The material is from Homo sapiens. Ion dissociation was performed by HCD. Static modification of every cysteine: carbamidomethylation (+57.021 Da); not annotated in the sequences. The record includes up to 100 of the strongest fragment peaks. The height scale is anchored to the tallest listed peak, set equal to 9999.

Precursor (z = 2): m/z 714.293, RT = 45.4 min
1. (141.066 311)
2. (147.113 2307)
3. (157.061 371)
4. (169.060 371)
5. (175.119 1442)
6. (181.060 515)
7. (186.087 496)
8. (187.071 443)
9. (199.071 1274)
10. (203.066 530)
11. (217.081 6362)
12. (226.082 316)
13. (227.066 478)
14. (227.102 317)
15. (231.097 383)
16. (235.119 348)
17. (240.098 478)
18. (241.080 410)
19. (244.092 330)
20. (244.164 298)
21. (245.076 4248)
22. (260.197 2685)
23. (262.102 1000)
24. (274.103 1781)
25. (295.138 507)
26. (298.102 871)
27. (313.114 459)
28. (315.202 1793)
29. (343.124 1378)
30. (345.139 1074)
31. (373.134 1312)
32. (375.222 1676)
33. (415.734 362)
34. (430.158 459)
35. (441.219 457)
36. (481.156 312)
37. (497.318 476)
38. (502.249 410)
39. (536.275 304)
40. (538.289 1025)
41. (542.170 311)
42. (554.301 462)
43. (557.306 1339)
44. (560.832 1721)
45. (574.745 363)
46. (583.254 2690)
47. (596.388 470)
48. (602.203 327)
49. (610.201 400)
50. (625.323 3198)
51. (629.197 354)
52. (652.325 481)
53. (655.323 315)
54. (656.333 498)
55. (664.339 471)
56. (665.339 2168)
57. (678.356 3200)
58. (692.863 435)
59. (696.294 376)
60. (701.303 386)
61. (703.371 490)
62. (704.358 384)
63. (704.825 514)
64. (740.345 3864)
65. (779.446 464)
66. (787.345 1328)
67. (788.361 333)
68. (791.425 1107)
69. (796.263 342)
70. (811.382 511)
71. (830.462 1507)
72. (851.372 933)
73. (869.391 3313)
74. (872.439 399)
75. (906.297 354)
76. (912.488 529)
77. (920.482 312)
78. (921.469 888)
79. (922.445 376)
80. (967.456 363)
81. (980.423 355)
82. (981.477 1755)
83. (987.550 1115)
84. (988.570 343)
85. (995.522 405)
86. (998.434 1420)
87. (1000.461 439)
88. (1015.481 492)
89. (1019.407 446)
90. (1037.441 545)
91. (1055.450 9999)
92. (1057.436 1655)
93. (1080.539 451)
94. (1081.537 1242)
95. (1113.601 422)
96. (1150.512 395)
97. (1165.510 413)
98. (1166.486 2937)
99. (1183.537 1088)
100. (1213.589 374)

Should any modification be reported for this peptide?
No, none.

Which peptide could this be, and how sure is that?
DEQGEEDSYDLK
Probability correct: 99%

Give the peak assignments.
y1+ 147.113, GE-H2O internal 169.060, QG internal 186.087, GE internal 187.071, DS internal 203.066, a2+ 217.081, b2-H2O+ 227.066, b2+ 245.076, y2+ 260.197, a3+ 345.139, b3+ 373.134, y3+ 375.222, b4+ 430.158, DSYD internal 481.156, y4+ 538.289, b5-NH3+ 542.170, y10-H2O++ 583.254, y5+ 625.323, y6+ 740.345, y7-H2O+ 851.372, y7+ 869.391, y8-H2O+ 980.423, y8+ 998.434, y9-H2O+ 1037.441, y9+ 1055.450, y10-H2O+ 1165.510, y10-NH3+ 1166.486

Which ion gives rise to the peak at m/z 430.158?
The peak at m/z 430.158 is the ion b4+, which here means the first 4 residues (DEQG), charge 1+.

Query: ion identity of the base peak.
The ion observed at m/z 1055.450 is y9+. It represents the last 9 residues (GEEDSYDLK), charge 1+.